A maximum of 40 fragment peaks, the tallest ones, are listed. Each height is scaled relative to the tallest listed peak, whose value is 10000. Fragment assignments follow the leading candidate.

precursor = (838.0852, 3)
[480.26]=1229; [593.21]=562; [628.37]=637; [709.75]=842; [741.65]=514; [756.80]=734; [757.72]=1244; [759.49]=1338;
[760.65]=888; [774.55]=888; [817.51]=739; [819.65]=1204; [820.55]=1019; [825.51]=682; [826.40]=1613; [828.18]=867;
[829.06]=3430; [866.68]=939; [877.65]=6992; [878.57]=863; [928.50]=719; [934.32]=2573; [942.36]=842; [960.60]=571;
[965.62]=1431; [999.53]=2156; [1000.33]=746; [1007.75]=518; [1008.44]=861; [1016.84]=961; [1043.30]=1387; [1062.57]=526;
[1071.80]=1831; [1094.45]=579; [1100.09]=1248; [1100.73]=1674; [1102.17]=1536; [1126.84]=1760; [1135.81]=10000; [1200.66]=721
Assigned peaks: y4 = 480.26, y8 = 965.62, y14++ = 829.06, y15++ = 877.65, y16++ = 934.32, y17++ = 999.53, y18++ = 1043.30, y19++ = 1071.80, y20++ = 1100.09, y21++ = 1135.81, b8 = 759.49, b11 = 1094.45, b15++ = 774.55, b18++ = 960.60, b21++ = 1102.17, y7-NH3 = 817.51, y19-H2O++ = 1062.57, y21-H2O++ = 1126.84, b7-H2O = 628.37
Match: LEAGGSMLPDTPENLMQIIGIYK + a sodium ion in place of a proton (+21.982 Da) (site open), probability 90%
Source protein: CO2 hydration protein (L3556_11740, A0ABT6F194)
Location: 26-48
Observed mass: 2511.234 Da

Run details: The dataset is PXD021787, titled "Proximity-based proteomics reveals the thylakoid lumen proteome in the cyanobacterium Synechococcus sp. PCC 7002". The study's record names Synechococcus sp. and Picosynechococcus sp. PCC 7002. Sample details: strain: PCC 7002; material: cells; medium: A+ medium, 37 °C, continuous light; treatment: biotin-phenol 2.5 mM 30 min then H2O2 10 mM 1 min (APEX2 labelling); extract: streptavidin enrichment of biotinylated proteins, on-bead trypsin digest. Enzymatic digestion was performed using trypsin. Instrument: Q Exactive HF-X. Fragment masses are of low resolution, good to about 0.5 m/z.